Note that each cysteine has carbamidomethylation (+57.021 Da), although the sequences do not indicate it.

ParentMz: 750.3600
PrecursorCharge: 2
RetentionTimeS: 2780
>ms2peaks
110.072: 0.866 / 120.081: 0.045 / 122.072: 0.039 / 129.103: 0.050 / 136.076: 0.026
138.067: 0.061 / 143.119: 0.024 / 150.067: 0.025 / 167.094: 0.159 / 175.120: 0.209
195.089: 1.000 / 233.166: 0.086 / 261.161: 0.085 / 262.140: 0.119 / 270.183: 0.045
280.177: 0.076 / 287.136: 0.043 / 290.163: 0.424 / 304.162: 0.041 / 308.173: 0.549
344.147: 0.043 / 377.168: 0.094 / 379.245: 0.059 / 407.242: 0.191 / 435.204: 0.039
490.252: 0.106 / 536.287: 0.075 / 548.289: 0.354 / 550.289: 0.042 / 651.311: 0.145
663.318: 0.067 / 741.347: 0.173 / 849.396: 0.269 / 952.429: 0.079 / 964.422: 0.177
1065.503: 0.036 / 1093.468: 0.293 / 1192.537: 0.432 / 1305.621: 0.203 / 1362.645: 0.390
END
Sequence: HGIVEDWDLMER
Estimated probability: 0.90
Formula: C65H98N18O21S; Calculated mass: 1498.6875 Da; Precursor error: +12.0 ppm; Intensity explained: 89%; Backbone bonds with an ion: 11 of 11; Measured neutral mass: 1498.705 Da; Residues whose order the peaks leave open: none
Peak annotations: y(1) = 175.120, y(2) = 304.162, y(3) = 435.204, y(4) = 548.289, y(5) = 663.318, y(6) = 849.396, y(7) = 964.422, y(8) = 1093.468, y(9) = 1192.537, y(10) = 1305.621, y(11) = 1362.645, b(2) = 195.089, b(3) = 308.173, b(4) = 407.242, b(5) = 536.287, b(6) = 651.311, b(8) = 952.429, b(9) = 1065.503, y(2)-NH3 = 287.136, b(3)-H2O = 290.163, a(2) = 167.094, a(3) = 280.177, a(4) = 379.245, precursor-H2O++ = 741.347, int GIV = 270.183, int VED = 344.147, imm H = 110.072

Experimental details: The sample was taken from Homo sapiens. Fragmentation = HCD.